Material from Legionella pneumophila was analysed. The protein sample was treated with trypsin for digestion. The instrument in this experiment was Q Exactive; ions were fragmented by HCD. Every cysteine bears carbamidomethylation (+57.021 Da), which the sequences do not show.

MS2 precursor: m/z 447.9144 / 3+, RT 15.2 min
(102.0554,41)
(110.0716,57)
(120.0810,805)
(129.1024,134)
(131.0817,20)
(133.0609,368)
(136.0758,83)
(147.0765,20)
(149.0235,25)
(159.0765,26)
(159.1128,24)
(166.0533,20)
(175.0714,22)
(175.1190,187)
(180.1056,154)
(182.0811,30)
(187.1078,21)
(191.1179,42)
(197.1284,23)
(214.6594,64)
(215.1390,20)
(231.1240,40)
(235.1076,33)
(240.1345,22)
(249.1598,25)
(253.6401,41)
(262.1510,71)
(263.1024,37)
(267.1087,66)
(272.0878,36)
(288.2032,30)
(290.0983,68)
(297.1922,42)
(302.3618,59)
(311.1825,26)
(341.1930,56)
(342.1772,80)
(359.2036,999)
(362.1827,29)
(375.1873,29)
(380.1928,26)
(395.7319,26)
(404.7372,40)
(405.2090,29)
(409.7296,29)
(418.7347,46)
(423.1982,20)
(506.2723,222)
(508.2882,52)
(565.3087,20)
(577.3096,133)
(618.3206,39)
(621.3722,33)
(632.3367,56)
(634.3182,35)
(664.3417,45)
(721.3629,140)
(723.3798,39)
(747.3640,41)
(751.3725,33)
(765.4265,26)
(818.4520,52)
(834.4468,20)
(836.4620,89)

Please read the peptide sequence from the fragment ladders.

The precursor ion (m/z 447.9144, charge 3+) has a neutral mass of 1340.721 Da.

Stepping through the y ions from the C-terminus, beginning from water plus a proton (19.018):
y1 175.1190: +156.1012 = R
y2 262.1510: +87.0320 = S
y3 359.2036: +97.0526 = P
y4 506.2723: +147.0687 = F
y5 577.3096: +71.0373 = A
y6 664.3417: +87.0321 = S
y7 721.3629: +57.0212 = G
y8 834.4468: +113.0839 = L/I
The whole peptide (MH+) lies 507.28 above the last y ion, matching a gap that this step does not resolve

b series, N-terminal end first, starting from the mass of a proton (1.007):
b ion 508.2882: +507.2809 = a gap that this step does not resolve
b ion 621.3722: +113.0840 = L/I
b ion 765.4265: +144.0543 = a mass that would fit G + S
b ion 836.4620: +71.0355 = A

Result: {507.2809}LGSAFPSR, incomplete where a mass is shown. Leu and Ile weigh the same, so both are written L.

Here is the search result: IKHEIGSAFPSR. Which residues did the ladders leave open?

IKHE accounts for the 507.2809 gap (calc. 507.281).
Peptide mass: 1340.720 Da (calculated).

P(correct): 0.98
Fragment assignments: 102.0554 imm E | 110.0716 imm H | 120.0810 imm F | 131.0817 internal-SA-28 | 159.0765 internal-SA | 175.1190 y1 | 180.1056 y3^2+ | 253.6401 y4^2+ | 262.1510 y2 | 267.1087 internal-HE | 341.1930 y3-18 | 342.1772 y3-17 | 359.2036 y3 | 362.1827 internal-HEI-18 | 380.1928 internal-HEI | 409.7296 b8-18^2+ | 418.7347 b8^2+ | 506.2723 y4 | 508.2882 b4 | 577.3096 y5 | 621.3722 b5 | 664.3417 y6 | 721.3629 y7 | 765.4265 b7 | 818.4520 b8-18 | 834.4468 y8 | 836.4620 b8